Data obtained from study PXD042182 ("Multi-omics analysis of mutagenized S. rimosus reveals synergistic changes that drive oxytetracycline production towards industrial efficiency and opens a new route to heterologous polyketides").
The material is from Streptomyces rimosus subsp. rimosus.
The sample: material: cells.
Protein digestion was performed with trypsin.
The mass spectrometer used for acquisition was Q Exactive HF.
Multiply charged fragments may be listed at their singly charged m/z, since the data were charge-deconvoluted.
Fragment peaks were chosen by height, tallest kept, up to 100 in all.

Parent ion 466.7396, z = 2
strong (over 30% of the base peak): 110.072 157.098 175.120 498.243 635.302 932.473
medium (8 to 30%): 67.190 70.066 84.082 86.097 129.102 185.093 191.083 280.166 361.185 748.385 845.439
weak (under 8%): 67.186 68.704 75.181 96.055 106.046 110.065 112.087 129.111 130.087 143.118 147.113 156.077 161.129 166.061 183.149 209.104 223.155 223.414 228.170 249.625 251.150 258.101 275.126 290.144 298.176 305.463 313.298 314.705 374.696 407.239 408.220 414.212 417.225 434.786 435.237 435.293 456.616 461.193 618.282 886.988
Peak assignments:
| m/z | ion |
|---|---|
| 175.120 | y1 |
| 290.144 | y2 |
| 361.185 | y3 |
| 498.243 | y4 |
| 249.625 | y4^2 |
| 635.302 | y5 |
| 748.385 | y6 |
| 374.696 | y6^2 |
| 845.439 | y7 |
| 185.093 | b2 |
| 298.176 | b3 |
| 435.237 | b4 |
| 618.282 | y5-17 |
| 280.166 | b3-18 |
| 417.225 | b4-18 |
| 157.098 | a2 |
| 407.239 | a4 |
| 932.473 | prec |
| 209.104 | int HA |
| 223.155 | int LH-28 |
| 251.150 | int LH |
| 275.126 | int HH |
| 461.193 | int HHAD |
| 70.066 | imm(P) |
| 86.097 | imm(L/I) |
| 110.072 | imm(H) |
| 112.087 | imm(R-17) |
Potential peptides: {"SPLHHADR": "99%"}
Formula: C39H61N15O12
Monoisotopic mass: 931.4624 Da
Explained intensity: 81%
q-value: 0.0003
Protein: Prolyl oligopeptidase family protein (SRIMR7_07140, A0ABY3YV50)
Position in protein: 575-582
Protein's organism: Streptomyces rimosus